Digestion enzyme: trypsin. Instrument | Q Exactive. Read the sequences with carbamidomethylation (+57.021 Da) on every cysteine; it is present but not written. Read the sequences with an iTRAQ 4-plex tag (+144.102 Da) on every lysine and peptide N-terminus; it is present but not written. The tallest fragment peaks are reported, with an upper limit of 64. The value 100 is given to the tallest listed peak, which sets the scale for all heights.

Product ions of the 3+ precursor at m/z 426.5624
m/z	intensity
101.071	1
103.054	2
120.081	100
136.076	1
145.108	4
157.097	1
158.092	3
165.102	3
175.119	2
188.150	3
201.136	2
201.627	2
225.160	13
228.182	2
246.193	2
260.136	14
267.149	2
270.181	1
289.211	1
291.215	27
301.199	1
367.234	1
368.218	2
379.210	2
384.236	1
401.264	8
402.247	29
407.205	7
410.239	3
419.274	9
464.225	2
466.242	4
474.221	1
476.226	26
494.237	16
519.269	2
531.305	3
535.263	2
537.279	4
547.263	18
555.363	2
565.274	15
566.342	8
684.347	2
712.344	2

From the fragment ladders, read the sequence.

The precursor sits at m/z 426.5624 with charge 3+, so the neutral mass is 1276.665 Da.

The y ions, taken from the C-terminus, build up from water plus a proton (19.018):
y1 291.215: +272.197 = K(+144.10)
y2 419.274: +128.059 = Q
y3 566.342: +147.068 = F
Last y -> MH+ (whole peptide): 711.33 = a gap, left open

b series | from N-terminus | start H+ (1.007):
b1 260.136: +259.129 = D with the terminal +144.10
b2 407.205: +147.069 = F
b3 494.237: +87.032 = S
b4 565.274: +71.037 = A
b5 712.344: +147.070 = F
Taking water and the last b ion from MH+ leaves 547.32 = a gap, left open

Peptide match DFSAFFQK; calc. mass 1276.670 Da.

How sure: 0.99
Peak identities: 101.07: imm(Q) | 120.08: imm(F) | 145.11: tag ion | 201.63: y2-NH3++ | 260.14: b1+ | 291.22: y1+ | 379.21: a2+ | 401.26: y2-H2O+ | 402.25: y2-NH3+ | 407.21: b2+ | 419.27: y2+ | 466.24: a3+ | 476.23: b3-H2O+ | 494.24: b3+ | 537.28: a4+ | 547.26: b4-H2O+ | 565.27: b4+ | 566.34: y3+ | 684.35: a5+ | 712.34: b5+